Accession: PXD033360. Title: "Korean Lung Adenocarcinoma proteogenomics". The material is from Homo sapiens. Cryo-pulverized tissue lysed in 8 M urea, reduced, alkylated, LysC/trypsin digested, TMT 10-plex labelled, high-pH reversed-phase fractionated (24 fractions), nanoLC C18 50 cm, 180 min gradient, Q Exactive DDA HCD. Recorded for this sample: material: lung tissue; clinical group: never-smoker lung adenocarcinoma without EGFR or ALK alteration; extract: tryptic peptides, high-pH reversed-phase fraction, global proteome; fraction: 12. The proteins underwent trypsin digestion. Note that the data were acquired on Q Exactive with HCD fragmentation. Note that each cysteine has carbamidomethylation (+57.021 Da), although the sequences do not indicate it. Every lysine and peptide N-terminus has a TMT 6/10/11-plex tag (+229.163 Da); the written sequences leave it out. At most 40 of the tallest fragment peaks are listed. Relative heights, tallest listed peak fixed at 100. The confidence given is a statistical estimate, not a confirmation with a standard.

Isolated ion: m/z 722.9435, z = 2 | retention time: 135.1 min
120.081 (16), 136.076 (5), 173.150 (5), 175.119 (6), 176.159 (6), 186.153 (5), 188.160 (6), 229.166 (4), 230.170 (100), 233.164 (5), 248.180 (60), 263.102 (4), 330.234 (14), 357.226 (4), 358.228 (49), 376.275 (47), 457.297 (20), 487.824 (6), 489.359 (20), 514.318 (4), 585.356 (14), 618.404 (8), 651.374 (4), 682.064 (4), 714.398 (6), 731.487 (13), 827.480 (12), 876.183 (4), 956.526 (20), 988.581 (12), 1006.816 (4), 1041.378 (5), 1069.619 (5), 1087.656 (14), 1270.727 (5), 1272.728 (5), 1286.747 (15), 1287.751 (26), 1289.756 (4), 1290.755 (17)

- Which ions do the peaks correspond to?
  230.170 is tag ion; 330.234 is a1; 358.228 is b1; 376.275 is y1; 457.297 is b2; 489.359 is y2; 585.356 is b3; 618.404 is y3; 714.398 is b4; 731.487 is y4; 827.480 is b5; 956.526 is b6; 988.581 is y6; 1087.656 is y7

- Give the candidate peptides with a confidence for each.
  QVQELELK
Certainty: almost certain
Not ruled out: none found

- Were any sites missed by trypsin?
  No missed sites.